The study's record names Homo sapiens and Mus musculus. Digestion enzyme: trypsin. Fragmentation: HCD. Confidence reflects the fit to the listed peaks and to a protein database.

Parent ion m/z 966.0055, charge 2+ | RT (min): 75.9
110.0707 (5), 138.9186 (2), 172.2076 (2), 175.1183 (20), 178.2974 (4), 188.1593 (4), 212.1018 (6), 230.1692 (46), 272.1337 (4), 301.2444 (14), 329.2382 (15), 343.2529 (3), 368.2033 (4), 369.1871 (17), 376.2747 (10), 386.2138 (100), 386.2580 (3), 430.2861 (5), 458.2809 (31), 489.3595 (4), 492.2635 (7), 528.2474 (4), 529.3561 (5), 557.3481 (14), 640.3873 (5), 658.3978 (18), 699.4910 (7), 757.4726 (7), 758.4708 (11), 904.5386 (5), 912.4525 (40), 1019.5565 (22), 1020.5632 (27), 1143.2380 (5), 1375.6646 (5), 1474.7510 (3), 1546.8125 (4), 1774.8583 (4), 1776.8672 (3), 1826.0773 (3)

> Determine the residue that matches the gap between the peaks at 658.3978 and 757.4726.
The gap is 99.0748, which matches valine (V), residue mass 99.0684.

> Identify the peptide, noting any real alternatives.
(+229.16)-VEVTVFDPNSLDPNR
Confidence: very strong

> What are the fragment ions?
y1 (175.1183), internal-PN (212.1018), cleaved tag (230.1692), y2-NH3 (272.1337), a1 (301.2444), b1 (329.2382), y3-H2O (368.2033), y3-NH3 (369.1871), y3 (386.2138), a2 (430.2861), b2 (458.2809), a3 (529.3561), b3 (557.3481), b4-H2O (640.3873), b4 (658.3978), b5 (757.4726), b6 (904.5386), y8 (912.4525), b7 (1019.5565), b7 iso1 (1020.5632)

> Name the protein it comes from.
Endoplasmic reticulum-Golgi intermediate compartment protein 3 (Ergic3, Q9CQE7, Mus musculus), residues 127 to 141.

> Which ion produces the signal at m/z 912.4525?
For m/z 912.4525, the assignment is y8: the last 8 residues (PNSLDPNR), charge 1+.

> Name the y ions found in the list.
y1, y3 and y8.

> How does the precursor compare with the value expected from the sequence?
The deviation from the calculated m/z of 966.0072 is -1.8 ppm.